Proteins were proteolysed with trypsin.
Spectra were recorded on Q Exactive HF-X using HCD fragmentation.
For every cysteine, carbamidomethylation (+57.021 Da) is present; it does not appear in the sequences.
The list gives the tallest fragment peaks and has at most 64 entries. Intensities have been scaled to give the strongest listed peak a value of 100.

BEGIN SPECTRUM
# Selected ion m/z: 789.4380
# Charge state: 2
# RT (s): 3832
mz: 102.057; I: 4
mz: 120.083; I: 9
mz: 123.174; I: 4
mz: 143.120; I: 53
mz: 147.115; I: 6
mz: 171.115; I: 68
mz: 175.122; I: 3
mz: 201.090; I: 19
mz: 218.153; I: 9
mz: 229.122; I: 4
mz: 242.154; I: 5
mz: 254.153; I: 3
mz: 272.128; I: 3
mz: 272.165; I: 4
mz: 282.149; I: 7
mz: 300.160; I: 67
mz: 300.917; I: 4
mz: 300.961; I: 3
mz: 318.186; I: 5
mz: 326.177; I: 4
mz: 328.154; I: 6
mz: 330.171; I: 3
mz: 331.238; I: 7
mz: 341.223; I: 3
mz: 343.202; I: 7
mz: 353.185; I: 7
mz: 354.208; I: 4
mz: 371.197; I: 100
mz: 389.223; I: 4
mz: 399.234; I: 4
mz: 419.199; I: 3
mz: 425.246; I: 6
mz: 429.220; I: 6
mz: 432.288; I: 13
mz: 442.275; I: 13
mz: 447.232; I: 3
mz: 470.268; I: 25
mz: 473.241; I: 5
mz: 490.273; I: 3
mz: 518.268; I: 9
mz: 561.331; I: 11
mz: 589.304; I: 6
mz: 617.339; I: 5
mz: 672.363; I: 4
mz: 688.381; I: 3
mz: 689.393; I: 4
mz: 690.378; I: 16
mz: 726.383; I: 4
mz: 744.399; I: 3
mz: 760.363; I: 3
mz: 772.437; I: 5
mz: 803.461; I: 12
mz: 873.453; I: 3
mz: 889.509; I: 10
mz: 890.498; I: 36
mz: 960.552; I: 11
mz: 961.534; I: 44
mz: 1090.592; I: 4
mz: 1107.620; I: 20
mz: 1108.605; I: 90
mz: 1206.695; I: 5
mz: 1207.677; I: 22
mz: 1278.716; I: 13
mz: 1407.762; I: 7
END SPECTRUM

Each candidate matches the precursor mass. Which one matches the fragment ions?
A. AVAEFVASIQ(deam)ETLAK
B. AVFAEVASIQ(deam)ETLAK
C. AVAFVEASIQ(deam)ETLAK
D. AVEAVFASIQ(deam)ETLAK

Option D, AVEAVFASIQ(deam)ETLAK.

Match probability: 98%
Fragment annotation: E immonium = 102.057, F immonium = 120.083, a(2)+ = 143.120, y(1)+ = 147.115, b(2)+ = 171.115, internal EA = 201.090, y(2)+ = 218.153, internal VE = 229.122, a(3)+ = 272.165, b(3)-H2O+ = 282.149, b(3)+ = 300.160, internal AVF = 318.186, internal SIQ(deam) = 330.171, y(3)+ = 331.238, a(4)+ = 343.202, b(4)-H2O+ = 353.185, b(4)+ = 371.197, internal AVFA = 389.223, y(4)+ = 432.288, a(5)+ = 442.275, internal EAVF = 447.232, b(5)+ = 470.268, y(5)+ = 561.331, b(6)+ = 617.339, y(6)-H2O+ = 672.363, b(7)+ = 688.381, y(6)+ = 690.378, y(7)+ = 803.461, y(8)+ = 890.498, y(9)+ = 961.534, y(10)-H2O+ = 1090.592, y(10)+ = 1108.605, y(11)+ = 1207.677, y(12)+ = 1278.716, y(13)+ = 1407.762